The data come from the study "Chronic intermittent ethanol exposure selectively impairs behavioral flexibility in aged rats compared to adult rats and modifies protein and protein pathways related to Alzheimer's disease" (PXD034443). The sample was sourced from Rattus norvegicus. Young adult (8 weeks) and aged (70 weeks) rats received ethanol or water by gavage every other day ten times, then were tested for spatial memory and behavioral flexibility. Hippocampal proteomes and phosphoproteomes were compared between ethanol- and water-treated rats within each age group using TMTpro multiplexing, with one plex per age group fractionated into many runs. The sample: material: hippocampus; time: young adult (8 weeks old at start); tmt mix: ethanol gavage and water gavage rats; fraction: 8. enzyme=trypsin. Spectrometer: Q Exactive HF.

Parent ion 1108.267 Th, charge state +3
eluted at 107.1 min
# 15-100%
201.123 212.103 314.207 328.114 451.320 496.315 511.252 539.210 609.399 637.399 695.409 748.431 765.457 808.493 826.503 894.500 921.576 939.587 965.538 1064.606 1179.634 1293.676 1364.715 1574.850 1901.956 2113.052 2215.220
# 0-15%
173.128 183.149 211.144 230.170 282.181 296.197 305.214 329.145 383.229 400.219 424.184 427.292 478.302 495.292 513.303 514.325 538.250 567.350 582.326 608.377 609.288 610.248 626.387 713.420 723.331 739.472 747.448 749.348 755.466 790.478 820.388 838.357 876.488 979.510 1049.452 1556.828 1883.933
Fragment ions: 451.320 = y1 +K[TMTpro], 637.399 = y2 +W, 765.457 = y3 +Q, 383.229 = y3++, 894.500 = y4 +E, 965.538 = y5 +A, 1064.606 = y6 +V, 1179.634 = y7 +D, 1293.676 = y8 +N, 1364.715 = y9 +A, 1574.850 = y11 +PL, 1901.956 = y14 +PDD, 2113.052 = y16 +PN, 201.123 = b2 +TV, 314.207 = b3 +L, 427.292 = b4 +L, 514.325 = b5 +S, 755.466 = b7 +IQ, 826.503 = b8 +A, 939.587 = b9 +L, 747.448 = y3-H2O, 748.431 = y3-NH3, 876.488 = y4-H2O, 1556.828 = y11-H2O, 1883.933 = y14-H2O, 296.197 = b3-H2O, 496.315 = b5-H2O, 609.399 = b6-H2O, 808.493 = b8-H2O, 921.576 = b9-H2O, 173.128 = a2, 183.149 = int. PL-CO, 211.144 = int. PL, 212.103 = int. PN, 282.181 = int. PLA, 328.114 = int. PDD, 329.145 = int. NDV, 400.219 = int. SIQA, 424.184 = int. PNPD, 511.252 = int. PLAND, 538.250 = int. PDDPL, 539.210 = int. PNPDD, 609.288 = int. PDDPLA, 305.214 = cleaved tag
Best candidate: TVLLSIQALLSAPNPDDPLANDVAEQWK[TMTpro]
Conf.: 0.99
Modified residues: a TMTpro tag on K28
Calculated mass: 3321.7781 Da
Explained intensity: 82%
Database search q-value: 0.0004
Neutral mass: 3321.779 Da
Order taken from the database: T1-V2, I6-Q7, L10-A12, P13-N14, P15-D17, P18-L19